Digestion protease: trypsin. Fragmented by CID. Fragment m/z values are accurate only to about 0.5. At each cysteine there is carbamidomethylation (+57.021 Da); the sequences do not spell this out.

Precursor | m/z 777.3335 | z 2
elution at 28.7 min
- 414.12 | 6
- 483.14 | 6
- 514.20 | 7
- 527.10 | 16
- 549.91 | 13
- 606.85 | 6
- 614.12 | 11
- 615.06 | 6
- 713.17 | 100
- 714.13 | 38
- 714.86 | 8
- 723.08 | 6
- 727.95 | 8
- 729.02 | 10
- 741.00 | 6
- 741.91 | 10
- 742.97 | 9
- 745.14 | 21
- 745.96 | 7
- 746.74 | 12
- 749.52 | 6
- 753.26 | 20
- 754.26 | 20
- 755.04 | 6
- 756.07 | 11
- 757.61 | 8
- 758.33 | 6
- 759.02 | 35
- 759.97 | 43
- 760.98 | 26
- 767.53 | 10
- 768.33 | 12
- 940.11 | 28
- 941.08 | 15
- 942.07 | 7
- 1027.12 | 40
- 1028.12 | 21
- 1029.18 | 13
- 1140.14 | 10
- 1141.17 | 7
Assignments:
  756.07 y6
  940.11 y8
  1027.12 y9
  514.20 y9 2+
  1140.14 y10
  713.17 y13 2+
  741.91 y14 2+
  414.12 b5
  527.10 b6
  614.12 b7
  768.33 p-H2O 2+
  941.08 y8 M+1
  1028.12 y9 M+1
  1141.17 y10 M+1
Plausible peptides:
1. AGADVISPSDM[Oxidation]M[Oxidation]DGR (very likely)
Formula: C60H100N18O26S2 | Error: +1.7 ppm | Intensity explained: 45% | Bonds covered: 6 of 14 | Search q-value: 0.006 | Measured neutral mass: 1552.652 Da